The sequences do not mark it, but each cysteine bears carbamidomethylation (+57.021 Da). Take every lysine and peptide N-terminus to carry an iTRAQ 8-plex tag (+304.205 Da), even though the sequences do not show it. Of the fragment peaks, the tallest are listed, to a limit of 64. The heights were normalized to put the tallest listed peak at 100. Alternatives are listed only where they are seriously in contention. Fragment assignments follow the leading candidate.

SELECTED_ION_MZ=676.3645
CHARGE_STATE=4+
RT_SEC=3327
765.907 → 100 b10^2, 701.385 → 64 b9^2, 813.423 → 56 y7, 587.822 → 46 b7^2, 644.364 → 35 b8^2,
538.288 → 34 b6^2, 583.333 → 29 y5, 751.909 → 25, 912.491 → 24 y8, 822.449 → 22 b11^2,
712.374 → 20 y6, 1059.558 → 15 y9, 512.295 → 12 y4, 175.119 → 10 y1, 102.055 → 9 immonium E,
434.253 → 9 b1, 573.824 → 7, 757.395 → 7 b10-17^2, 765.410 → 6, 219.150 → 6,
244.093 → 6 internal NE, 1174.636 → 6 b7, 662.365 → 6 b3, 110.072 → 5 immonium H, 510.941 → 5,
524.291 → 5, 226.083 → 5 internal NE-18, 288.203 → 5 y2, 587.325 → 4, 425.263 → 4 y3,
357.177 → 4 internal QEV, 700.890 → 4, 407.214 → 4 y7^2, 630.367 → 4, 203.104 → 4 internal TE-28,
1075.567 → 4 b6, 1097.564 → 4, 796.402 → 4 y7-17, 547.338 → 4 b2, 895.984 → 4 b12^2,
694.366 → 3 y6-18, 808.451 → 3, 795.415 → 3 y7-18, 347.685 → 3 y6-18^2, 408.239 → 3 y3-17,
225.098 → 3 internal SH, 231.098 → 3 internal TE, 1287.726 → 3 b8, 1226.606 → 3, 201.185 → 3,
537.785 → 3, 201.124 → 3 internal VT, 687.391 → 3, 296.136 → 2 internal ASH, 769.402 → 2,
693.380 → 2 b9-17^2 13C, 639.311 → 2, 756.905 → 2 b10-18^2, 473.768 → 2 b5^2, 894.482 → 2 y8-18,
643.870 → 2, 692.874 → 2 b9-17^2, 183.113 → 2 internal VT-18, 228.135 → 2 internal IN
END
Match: EIDRQEVINELFVTEASHLR, probability 99%
Modifications: only the fixed ones
Intensity explained: 87%
Bonds covered: 18 of 19
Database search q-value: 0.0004
Protein match: Rho guanine nucleotide exchange factor 11 (Arhgef11, Q9ES67)
Residues: 740-759
Order taken from the database: R4-Q5

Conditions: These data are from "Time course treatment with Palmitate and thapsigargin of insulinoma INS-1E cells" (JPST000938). This sample is of Rattus rattus origin. Sample conditions: material: INS-1E insulinoma cells; strain: INS-1E. Enzyme used for proteolysis: trypsin. Instrument used: LTQ Orbitrap Velos. Fragmentation used: HCD.